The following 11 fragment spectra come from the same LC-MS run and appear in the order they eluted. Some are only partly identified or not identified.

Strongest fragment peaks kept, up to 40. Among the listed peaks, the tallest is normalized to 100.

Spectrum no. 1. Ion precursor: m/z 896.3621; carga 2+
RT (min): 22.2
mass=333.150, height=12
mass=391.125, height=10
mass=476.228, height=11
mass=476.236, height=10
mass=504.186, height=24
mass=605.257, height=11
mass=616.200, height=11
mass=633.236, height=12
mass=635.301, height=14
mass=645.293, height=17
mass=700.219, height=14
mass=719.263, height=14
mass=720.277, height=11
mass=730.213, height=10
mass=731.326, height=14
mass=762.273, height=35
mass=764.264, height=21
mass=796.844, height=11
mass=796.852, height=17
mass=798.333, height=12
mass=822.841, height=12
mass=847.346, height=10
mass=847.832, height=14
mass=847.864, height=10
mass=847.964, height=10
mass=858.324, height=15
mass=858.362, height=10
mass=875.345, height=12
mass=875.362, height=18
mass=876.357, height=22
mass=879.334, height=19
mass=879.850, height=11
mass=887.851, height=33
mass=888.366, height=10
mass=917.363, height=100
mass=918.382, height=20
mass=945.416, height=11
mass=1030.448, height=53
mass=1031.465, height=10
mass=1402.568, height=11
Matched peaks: 476.24: y4+; 719.26: y5+ +Y[Phospho]; 917.36: y7+ +PT; 1030.45: y8+ +L; 1402.57: y11+ +NEE; 822.84: y13++ +QN; 504.19: b4+; 633.24: b5+ +E; 762.27: b6+ +E; 875.36: b7+ +L; 616.20: b5-NH3+; 858.32: b7-NH3+; 887.85: p-NH3++; 700.22: internal PTY[Phospho]EE
Matches:
  M[Oxidation]QNNEELPTY[Phospho]EEAK | 99%
Modifications: oxidation on M1 and phosphorylation on Y10; Bonds covered: 8 of 13; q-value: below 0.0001; Organism: Homo sapiens; Precursor neutral mass: 1790.710 Da; Order not fixed by the main ion series: Q2-N3, P8-T9, E11-K14

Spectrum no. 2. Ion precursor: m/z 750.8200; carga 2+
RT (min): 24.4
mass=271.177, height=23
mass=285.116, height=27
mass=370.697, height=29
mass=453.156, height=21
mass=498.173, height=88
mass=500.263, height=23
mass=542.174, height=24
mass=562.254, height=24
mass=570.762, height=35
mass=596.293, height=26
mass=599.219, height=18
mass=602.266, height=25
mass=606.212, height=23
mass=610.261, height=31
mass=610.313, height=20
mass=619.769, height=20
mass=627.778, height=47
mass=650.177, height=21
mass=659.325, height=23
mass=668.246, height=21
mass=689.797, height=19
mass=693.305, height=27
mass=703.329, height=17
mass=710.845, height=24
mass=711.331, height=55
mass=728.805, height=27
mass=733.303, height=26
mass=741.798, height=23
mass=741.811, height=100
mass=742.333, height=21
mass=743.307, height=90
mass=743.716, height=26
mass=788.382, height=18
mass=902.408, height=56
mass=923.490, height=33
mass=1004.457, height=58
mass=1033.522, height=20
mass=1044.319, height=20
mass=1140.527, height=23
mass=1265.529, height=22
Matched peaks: 788.38: y6+; 902.41: y7+ +N; 1140.53: y9+ +HT; 570.76: y9++; 627.78: y10++ +N; 693.31: y11++ +M; 498.17: b4+; 599.22: b5+ +T; 271.18: y2-NH3+; 562.25: y9-NH3++; 542.17: b9-NH3++; 741.81: p-H2O++
Matches:
  DMNHTNSY[Phospho]GIIR | 99%
Modifications: phosphorylation on Y8; Bonds covered: 6 of 11; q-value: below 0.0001; Organism: Homo sapiens; Precursor neutral mass: 1499.625 Da; Order not fixed by the main ion series: S7-R12

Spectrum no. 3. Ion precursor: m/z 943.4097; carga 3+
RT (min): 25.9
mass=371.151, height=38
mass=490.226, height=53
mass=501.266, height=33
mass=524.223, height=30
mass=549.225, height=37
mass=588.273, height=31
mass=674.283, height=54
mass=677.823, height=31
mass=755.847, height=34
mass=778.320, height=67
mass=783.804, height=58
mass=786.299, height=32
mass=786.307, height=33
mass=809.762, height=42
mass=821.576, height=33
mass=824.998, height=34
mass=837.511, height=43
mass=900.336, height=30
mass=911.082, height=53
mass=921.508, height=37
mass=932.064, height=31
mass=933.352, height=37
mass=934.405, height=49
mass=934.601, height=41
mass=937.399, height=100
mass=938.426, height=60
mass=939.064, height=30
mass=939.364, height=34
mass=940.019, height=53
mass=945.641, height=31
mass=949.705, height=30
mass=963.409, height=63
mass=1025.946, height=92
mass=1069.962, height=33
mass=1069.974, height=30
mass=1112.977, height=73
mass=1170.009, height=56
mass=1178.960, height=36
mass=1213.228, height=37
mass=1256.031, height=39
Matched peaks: 549.23: y9++; 1025.95: y18++; 1112.98: y20++ +SS; 1170.01: y21++ +N; 778.32: b8+; 371.15: b4-H2O+; 937.40: p-H2O+++
Matches:
  VDSSTNSSPSPQQSESLS[Phospho]PAHTSDFR | 45%
  VDSSTNSSPSPQQSESLSPAHTS[Phospho]DFR | 5%
The peaks do not settle the modification site.
Precursor neutral mass: 2827.207 Da

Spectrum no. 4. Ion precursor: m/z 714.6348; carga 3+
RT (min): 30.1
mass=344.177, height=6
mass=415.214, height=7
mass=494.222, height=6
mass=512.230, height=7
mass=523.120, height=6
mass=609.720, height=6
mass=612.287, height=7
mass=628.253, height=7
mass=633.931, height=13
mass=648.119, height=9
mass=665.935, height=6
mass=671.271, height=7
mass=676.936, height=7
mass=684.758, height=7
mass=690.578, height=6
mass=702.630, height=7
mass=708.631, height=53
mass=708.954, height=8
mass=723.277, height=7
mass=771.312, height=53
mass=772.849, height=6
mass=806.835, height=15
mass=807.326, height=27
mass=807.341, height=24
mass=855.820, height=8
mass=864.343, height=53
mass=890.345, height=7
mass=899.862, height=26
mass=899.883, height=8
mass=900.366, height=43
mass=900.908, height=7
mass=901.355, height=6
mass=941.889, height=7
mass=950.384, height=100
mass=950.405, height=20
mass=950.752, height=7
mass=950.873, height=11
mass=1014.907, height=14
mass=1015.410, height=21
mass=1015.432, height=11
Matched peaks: 771.31: y11++; 806.84: y12++ +A; 864.34: y13++ +D; 899.86: y14++ +A; 950.38: y15++ +T; 633.93: y15+++; 1014.91: y16++ +E; 676.94: y16+++; 344.18: b3+ +LET; 415.21: b4+ +A; 512.23: b5-H2O+; 708.63: p-H2O+++; 708.95: p-NH3+++; 807.34: y12++ isotope; 900.37: y14++ isotope; 1015.41: y16++ isotope
Matches:
  LETADAPARLEY[Phospho]Y[Phospho]ENAR | 90%
Modifications: phosphorylation on Y12 and phosphorylation on Y13; Bonds covered: 6 of 16; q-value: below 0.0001; Organism: Homo sapiens; Precursor neutral mass: 2140.883 Da; Order not fixed by the main ion series: P7-R17

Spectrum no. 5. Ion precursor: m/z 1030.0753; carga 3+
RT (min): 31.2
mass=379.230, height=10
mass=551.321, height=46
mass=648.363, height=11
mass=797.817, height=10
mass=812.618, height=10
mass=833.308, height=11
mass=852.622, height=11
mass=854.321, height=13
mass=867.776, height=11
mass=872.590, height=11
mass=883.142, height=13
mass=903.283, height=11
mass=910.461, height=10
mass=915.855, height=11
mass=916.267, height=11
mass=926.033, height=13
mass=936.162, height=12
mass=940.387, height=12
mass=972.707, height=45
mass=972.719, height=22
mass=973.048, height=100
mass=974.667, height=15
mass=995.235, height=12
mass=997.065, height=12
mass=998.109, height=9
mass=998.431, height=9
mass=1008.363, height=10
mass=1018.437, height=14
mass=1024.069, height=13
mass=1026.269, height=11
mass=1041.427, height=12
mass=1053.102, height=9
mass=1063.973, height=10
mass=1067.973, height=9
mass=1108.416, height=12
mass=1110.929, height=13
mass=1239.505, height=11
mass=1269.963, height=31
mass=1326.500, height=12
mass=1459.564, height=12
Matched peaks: 972.71: y24+++; 551.32: b6+; 648.36: b7+ +P; 1024.07: p-H2O+++; 973.05: y24+++ isotope
Matches:
  TAPPALPTGY[Phospho]DSEEEEESRPMS[Phospho]YDEK | 10%
  TAPPALPTGYDSEEEEESRPMS[Phospho]Y[Phospho]DEK | 10%
  TAPPALPTGYDSEEEEES[Phospho]RPMSY[Phospho]DEK | 10%
  TAPPALPTGY[Phospho]DSEEEEES[Phospho]RPMSYDEK | 5%
The peaks do not settle the modification site.
Precursor neutral mass: 3087.204 Da

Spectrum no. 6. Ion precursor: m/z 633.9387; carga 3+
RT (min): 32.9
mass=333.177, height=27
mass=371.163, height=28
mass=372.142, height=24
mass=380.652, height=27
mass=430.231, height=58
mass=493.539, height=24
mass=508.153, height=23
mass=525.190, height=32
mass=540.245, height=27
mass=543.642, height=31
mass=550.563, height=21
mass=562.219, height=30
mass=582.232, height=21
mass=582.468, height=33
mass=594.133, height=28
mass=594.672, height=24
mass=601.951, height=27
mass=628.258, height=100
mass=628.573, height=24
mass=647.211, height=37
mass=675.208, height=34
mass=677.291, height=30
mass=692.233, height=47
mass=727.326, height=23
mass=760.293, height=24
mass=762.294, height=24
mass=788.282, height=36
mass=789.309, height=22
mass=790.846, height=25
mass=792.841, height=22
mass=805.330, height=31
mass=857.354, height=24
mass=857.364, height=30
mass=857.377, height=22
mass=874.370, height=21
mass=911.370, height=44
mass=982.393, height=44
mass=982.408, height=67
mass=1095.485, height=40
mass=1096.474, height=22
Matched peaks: 333.18: y3+ +ADK; 430.23: y4+ +P; 911.37: y7+ +TY[Phospho]H; 982.41: y8+ +A; 1095.49: y9+ +L; 857.36: y14++; 692.23: b5+; 805.33: b6+ +I; 790.85: y13-H2O++; 675.21: b5-NH3+; 628.26: p-NH3+++
Matches:
  WDEM[Oxidation]NILATY[Phospho]HPADK | 98%
Modifications: oxidation on M4 and phosphorylation on Y10; Bonds covered: 7 of 14; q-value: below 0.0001; Organism: Homo sapiens; Precursor neutral mass: 1898.794 Da; Order not fixed by the main ion series: D2-N5, T9-H11, A13-K15

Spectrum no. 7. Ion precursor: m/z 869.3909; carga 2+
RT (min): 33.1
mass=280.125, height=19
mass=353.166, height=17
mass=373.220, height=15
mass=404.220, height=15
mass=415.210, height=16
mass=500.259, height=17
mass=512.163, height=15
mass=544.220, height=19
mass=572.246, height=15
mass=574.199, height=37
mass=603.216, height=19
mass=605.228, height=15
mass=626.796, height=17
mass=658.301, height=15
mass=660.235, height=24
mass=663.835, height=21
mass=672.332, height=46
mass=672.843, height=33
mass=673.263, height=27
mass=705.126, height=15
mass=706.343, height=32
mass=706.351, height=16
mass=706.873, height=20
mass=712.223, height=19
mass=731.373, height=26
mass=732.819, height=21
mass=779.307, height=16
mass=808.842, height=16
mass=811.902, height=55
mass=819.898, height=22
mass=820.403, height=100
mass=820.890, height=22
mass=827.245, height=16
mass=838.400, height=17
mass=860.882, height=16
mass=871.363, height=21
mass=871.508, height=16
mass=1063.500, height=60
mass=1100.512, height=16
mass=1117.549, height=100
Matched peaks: 731.37: y6+; 1117.55: y10+; 779.31: b8+; 1100.51: y10-NH3+; 706.34: y14-H3PO4++; 603.22: b6-H2O+; 660.24: b7-H2O+; 820.40: p-H3PO4++; 860.88: p-NH3++
Matches:
  EVS[Phospho]PGAGTEVQDALER | 90%
Modifications: phosphorylation on S3; Bonds covered: 3 of 15; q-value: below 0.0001; Organism: Homo sapiens; Precursor neutral mass: 1736.767 Da; Order not fixed by the main ion series: E1-A6, G7-T8, E9-V10, Q11-R16

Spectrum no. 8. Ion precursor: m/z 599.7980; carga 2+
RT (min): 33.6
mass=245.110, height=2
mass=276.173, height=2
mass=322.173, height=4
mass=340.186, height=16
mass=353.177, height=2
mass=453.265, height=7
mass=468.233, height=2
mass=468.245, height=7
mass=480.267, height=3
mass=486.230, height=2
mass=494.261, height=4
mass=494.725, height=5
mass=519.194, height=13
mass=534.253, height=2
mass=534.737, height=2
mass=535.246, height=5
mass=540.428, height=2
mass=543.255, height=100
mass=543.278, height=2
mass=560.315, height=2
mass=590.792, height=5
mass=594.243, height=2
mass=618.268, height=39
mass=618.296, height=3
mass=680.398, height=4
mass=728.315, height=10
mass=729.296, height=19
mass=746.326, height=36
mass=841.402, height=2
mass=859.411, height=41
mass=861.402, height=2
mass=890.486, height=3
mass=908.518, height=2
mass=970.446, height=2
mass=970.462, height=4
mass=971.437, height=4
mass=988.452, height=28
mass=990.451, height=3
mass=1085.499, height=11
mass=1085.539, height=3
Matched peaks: 519.19: y3+ +Y[Phospho]TR; 618.27: y4+ +V; 746.33: y5+ +Q; 859.41: y6+ +L; 988.45: y7+ +E; 494.73: y7++; 1085.50: y8+ +P; 543.26: y8++; 340.19: b3+ +LPE; 453.27: b4+ +L; 680.40: b6+ +QV; 728.32: y5-H2O+; 729.30: y5-NH3+; 841.40: y6-H2O+; 970.45: y7-H2O+; 971.44: y7-NH3+; 534.25: y8-H2O++; 534.74: y8-NH3++; 322.17: b3-H2O+; 590.79: p-H2O++; 468.25: internal PELQ
Matches:
  LPELQVY[Phospho]TR | 99%
Modifications: phosphorylation on Y7; Bonds covered: 6 of 8; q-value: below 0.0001; Organism: Homo sapiens; Precursor neutral mass: 1197.581 Da; Order not fixed by the main ion series: Y7-R9

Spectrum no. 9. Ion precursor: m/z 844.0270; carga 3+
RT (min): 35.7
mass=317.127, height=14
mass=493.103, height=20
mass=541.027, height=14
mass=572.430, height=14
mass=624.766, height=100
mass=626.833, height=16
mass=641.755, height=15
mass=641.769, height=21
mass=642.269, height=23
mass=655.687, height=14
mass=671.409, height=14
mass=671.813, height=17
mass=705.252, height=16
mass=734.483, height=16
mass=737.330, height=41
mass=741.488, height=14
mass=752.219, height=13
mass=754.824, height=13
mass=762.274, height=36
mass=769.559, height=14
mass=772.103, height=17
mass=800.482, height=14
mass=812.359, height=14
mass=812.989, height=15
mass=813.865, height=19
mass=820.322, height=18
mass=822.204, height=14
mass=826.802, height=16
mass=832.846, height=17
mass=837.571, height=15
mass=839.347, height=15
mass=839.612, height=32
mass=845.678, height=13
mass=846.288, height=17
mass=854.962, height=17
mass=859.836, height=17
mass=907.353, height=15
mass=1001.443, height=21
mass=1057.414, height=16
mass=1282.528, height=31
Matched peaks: 820.32: y6+; 907.35: y7+ +S; 624.77: y10++ +PPF; 737.33: y12++ +PQ; 1057.41: b8+; 1282.53: b10+ +PQ; 641.77: b10++; 812.36: b13++ +PPF; 642.27: b10++ isotope
Matches:
  DVHHEPVY[Phospho]PQPPFSY[Phospho]SDLSR | 55%
Precursor neutral mass: 2529.059 Da

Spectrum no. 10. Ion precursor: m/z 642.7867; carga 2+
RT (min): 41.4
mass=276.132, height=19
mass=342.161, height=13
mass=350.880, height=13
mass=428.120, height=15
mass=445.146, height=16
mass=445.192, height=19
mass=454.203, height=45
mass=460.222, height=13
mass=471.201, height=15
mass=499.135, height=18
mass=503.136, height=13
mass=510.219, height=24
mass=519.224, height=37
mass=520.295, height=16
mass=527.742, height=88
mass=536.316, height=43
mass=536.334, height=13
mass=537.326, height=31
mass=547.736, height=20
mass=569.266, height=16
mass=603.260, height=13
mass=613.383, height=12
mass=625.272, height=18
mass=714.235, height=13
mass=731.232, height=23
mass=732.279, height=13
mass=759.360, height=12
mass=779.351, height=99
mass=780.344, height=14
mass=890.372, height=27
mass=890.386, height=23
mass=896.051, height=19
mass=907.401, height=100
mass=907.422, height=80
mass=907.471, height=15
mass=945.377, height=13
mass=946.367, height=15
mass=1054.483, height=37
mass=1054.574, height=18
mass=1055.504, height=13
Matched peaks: 536.32: y4+; 779.35: y5+ +Y[Phospho]; 907.40: y6+ +Q; 454.20: y6++; 1054.48: y7+ +F; 527.74: y7++; 890.39: y6-NH3+; 519.22: y7-NH3++; 569.27: y8-H2O++; 731.23: b5-H2O+; 945.38: b7-H2O+; 946.37: b7-NH3+; 276.13: internal FQ
Matches:
  ETFQY[Phospho]TLFR | 99%
Modifications: phosphorylation on Y5; Bonds covered: 4 of 8; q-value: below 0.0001; Organism: Homo sapiens; Precursor neutral mass: 1283.559 Da; Order not fixed by the main ion series: E1-T2, T6-R9

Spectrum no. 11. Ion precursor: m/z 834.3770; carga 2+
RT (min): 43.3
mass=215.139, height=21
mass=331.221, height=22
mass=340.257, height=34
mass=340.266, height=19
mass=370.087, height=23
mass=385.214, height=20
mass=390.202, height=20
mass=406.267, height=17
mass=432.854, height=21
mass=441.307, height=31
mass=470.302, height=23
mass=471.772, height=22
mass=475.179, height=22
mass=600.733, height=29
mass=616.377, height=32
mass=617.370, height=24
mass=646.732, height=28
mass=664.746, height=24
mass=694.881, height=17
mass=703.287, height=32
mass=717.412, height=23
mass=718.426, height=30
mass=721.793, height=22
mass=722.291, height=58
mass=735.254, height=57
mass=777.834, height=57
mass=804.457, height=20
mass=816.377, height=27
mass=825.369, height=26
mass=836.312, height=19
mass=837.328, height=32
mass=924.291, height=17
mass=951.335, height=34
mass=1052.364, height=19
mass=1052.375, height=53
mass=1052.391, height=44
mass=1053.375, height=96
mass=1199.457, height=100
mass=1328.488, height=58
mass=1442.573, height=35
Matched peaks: 735.25: y5+; 836.31: y6+ +T; 951.34: y7+ +D; 1052.38: y8+ +T; 1199.46: y9+ +F; 1328.49: y10+ +E; 664.75: y10++; 777.83: y12++ +LL; 340.26: b3+ +LLL; 616.38: b5+ +EF; 717.41: b6+ +T; 825.37: p-H2O++; 390.20: internal LEF
Matches:
  LLLEFTDTSY[Phospho]EEK | 99%
Modifications: phosphorylation on Y10; Bonds covered: 7 of 12; Organism: Homo sapiens; Precursor neutral mass: 1666.739 Da; Order not fixed by the main ion series: S9-K13

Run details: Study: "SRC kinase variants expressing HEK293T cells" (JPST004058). Source species: Homo sapiens. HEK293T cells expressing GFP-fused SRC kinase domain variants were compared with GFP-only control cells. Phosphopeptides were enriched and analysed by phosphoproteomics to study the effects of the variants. Sample details: strain: HEK293T; material: cell lysate; extract: TiO2 phosphopeptide enrichment. For digestion, trypsin was used.